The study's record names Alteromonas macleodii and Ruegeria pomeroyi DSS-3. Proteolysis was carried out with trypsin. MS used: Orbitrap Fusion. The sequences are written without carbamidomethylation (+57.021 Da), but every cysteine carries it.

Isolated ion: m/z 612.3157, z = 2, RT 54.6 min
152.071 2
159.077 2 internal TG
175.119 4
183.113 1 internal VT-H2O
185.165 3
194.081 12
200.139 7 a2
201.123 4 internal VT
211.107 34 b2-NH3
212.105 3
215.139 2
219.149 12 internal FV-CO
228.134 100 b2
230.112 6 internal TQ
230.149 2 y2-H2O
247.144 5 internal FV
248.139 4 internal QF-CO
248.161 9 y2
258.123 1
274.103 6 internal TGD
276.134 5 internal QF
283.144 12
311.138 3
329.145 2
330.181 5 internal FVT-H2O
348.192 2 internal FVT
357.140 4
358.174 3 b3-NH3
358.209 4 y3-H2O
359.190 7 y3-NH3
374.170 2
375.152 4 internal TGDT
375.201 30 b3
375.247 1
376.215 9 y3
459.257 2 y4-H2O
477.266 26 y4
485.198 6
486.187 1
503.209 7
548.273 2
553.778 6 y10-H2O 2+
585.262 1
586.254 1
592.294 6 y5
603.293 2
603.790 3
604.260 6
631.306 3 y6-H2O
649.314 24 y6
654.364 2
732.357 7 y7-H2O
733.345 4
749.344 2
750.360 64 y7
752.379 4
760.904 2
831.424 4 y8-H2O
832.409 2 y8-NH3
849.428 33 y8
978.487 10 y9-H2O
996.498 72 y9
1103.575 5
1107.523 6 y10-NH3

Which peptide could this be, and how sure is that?
VQFVTGDTQTK - near certain

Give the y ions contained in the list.
y2, y3, y4, y5, y6, y7, y8 and y9.

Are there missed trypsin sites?
There are none.

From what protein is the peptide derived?
Branched-chain amino acid ABC transporter, periplasmic substrate-binding protein (SPO1021, Q5LUN2, Ruegeria pomeroyi), residues 102 to 112.